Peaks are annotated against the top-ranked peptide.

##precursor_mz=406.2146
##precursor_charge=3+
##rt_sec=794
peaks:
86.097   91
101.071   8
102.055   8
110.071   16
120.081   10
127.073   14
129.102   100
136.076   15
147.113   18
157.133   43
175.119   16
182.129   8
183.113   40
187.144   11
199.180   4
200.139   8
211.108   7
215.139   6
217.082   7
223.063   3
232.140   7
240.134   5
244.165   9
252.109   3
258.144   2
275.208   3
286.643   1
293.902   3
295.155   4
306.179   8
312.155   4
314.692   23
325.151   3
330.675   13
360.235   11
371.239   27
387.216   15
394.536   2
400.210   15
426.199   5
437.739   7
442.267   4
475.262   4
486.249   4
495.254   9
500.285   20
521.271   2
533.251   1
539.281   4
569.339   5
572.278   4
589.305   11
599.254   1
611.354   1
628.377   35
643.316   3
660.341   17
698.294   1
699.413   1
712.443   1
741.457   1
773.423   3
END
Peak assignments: 86.10 (Imm-L/I); 660.34 (y6); 175.12 (y1); 387.22 (y7(2+)); 400.21 (parent-H2O(3+)); 330.68 (y6(2+)); 589.31 (y5); 360.24 (y3); 495.25 (y9(2+)); 200.14 (a2); 101.07 (a1); 437.74 (y8(2+)); 232.14 (y2); 211.11 (b2-NH3); 426.20 (b4-H2O); 475.26 (y4); 572.28 (y5-NH3); 486.25 (y9-H2O(2+)); 295.16 (y5(2+)); 539.28 (b5-H2O); 773.42 (y7); 325.15 (b3-H2O); 643.32 (y6-NH3); 286.64 (y5-NH3(2+))
Match: QVDTLANDKGR, 99%
Modified residues: none | Elemental formula: C49H85N17O19 | Mass error: +1.0 ppm | Share of listed intensity explained: 37% | Protein: Keratin 4 (KRT4, A0A452G800) | Order not fixed by the main ion series: Q1-V2

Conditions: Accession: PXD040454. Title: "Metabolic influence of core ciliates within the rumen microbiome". The sample analysed here came from Capra hircus. The sample: material: rumen fluid. The protein sample was treated with trypsin for digestion. Mass spectrometer used: Q Exactive HF.